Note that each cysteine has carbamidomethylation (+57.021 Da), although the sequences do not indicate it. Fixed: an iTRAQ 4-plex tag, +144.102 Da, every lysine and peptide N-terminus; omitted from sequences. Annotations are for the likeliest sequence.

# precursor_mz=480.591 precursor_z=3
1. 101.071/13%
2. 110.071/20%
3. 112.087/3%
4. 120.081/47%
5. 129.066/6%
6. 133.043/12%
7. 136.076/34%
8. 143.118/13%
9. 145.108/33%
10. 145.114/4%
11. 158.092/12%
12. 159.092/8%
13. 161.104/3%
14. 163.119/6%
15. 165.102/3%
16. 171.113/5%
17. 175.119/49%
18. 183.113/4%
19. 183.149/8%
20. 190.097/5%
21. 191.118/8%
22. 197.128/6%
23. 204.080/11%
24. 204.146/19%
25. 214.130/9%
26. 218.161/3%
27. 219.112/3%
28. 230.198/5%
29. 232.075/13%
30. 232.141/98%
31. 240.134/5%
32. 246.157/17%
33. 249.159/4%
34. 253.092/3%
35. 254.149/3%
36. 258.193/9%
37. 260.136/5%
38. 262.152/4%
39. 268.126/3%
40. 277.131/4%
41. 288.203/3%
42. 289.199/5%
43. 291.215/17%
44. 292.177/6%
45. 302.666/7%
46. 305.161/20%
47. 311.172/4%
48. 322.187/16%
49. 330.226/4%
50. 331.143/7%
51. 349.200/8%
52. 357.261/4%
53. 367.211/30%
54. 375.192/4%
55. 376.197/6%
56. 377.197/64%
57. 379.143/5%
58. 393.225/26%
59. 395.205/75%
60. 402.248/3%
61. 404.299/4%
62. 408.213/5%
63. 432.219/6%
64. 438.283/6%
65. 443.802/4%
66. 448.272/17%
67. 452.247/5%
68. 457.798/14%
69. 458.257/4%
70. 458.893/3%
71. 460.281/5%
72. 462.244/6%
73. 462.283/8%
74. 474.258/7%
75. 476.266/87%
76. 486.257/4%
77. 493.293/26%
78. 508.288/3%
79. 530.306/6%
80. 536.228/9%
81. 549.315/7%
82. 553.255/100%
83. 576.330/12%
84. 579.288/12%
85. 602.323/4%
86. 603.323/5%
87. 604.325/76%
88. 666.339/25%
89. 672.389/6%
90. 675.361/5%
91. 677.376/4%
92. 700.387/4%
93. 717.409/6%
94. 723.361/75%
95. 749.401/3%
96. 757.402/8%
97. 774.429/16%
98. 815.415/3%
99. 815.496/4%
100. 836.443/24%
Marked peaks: 175.119 (y1 +R); 322.187 (y2 +F); 393.225 (y3 +A); 553.255 (y4 +C); 277.131 (y4++); 666.339 (y5 +I); 723.361 (y6 +G); 836.443 (y7 +L); 246.157 (b1 +T); 377.197 (b2 +M); 476.266 (b3 +V); 604.325 (b4 +Q); 717.409 (b5 +L); 774.429 (b6 +G); 158.092 (y1-NH3); 305.161 (y2-NH3); 376.197 (y3-NH3); 536.228 (y4-NH3); 458.257 (b3-H2O); 700.387 (b5-NH3); 757.402 (b6-NH3); 218.161 (a1); 349.200 (a2); 448.272 (a3); 576.330 (a4); 143.118 (internal-LG-CO); 171.113 (internal-LG); 191.118 (internal-AF-CO); 204.080 (internal-CA-CO); 219.112 (internal-AF); 232.075 (internal-CA); 331.143 (internal-GIC); 379.143 (internal-CAF); 101.071 (immonium Q); 112.087 (immonium R-NH3); 120.081 (immonium F); 133.043 (immonium C(cam)); 145.108 (whole tag)
Best match: TMVQLGICAFR (0.99)
Backbone bonds with an ion: 10 of 10
Source protein: Eukaryotic translation initiation factor 3 subunit C (Eif3c, Q8R1B4)
Location: 610-620
Species: Mus musculus
Neutral mass: 1438.751 Da

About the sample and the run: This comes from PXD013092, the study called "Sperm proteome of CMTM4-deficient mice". Organism of origin: Mus musculus. Conditions of this sample: material: sperm; itraq mix: Cmtm4 knockout and wild type. The peptides come from proteins digested with trypsin. MS/MS acquired on Q Exactive.